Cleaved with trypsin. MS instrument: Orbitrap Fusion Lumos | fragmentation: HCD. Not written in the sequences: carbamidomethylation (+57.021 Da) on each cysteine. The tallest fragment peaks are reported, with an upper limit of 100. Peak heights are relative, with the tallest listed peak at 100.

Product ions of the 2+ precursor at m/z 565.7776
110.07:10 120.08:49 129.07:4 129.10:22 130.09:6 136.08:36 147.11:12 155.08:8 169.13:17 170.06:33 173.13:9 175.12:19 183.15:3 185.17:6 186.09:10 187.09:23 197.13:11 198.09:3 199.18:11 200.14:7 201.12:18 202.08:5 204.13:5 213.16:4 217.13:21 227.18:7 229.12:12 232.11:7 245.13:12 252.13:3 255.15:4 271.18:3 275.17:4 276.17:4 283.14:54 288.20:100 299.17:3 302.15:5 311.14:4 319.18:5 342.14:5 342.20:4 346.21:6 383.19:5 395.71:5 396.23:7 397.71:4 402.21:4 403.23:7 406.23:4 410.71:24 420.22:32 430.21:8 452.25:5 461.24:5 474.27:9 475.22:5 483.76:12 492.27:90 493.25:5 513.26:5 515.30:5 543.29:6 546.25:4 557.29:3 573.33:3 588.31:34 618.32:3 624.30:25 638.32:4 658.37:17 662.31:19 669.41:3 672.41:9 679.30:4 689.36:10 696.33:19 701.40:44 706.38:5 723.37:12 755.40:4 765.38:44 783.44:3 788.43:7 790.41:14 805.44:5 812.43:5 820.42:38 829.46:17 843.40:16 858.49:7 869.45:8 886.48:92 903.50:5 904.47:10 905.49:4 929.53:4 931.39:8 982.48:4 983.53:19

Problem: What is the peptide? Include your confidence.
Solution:
  YFPVYDAAGK [0.90]

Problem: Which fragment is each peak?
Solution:
y1: 147.11
y2: 204.13
y3: 275.17
y4: 346.21
y5: 461.24
y6: 624.30
y7: 723.37
y8: 820.42
y8(2+): 410.71
b2: 311.14
y1-H2O: 129.10
y1-NH3: 130.09
a2: 283.14
PVYD internal: 475.22
PVYDA internal: 546.25
Imm-F: 120.08
Imm-Y: 136.08
Probably mixed in: FPGQLNADLR (2+), giving y1 175.12, b2 245.13, y2 288.20, b3 302.15, y3 403.23, b4 430.21, y4 474.27, b5 543.29, y5 588.31, y6 701.40, y7 829.46, b8 843.40, y8 886.48, y9 983.53